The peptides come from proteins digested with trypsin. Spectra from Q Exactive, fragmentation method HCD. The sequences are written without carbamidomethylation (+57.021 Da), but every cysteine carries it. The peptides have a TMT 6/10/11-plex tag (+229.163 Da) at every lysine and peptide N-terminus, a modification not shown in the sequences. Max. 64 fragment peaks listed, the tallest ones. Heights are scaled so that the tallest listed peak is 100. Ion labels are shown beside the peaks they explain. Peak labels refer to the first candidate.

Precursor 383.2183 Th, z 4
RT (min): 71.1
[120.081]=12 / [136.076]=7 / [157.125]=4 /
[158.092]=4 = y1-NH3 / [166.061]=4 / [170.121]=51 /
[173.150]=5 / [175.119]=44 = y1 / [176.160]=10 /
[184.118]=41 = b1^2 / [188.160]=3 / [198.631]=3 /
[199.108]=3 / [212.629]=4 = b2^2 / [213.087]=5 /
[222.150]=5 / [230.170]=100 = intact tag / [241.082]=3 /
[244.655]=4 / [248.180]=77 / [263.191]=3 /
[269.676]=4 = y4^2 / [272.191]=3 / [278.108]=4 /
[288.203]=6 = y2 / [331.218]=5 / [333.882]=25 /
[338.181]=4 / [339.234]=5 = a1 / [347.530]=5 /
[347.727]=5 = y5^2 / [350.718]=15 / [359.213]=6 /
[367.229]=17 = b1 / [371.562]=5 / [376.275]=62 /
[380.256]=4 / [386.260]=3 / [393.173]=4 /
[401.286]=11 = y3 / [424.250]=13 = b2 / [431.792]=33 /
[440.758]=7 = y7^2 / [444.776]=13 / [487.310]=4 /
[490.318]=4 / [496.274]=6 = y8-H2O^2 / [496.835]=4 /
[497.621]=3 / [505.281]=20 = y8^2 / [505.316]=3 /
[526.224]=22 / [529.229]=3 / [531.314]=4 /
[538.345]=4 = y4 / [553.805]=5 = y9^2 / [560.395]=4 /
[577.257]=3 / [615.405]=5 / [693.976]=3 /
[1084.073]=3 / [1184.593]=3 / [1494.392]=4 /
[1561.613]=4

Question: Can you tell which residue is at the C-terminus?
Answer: Arginine [R].

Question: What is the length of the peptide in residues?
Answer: Number of residues: 11.

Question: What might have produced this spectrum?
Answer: {"HGPEADRHLLR": "99%"}

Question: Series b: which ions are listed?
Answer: b1 and b2.

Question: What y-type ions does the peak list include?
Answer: y1, y2, y3, y4, y5, y7, y8 and y9.

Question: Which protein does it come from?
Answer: CCR4-NOT transcription complex subunit 1 (CNOT1, A5YKK6), residues 39 to 49.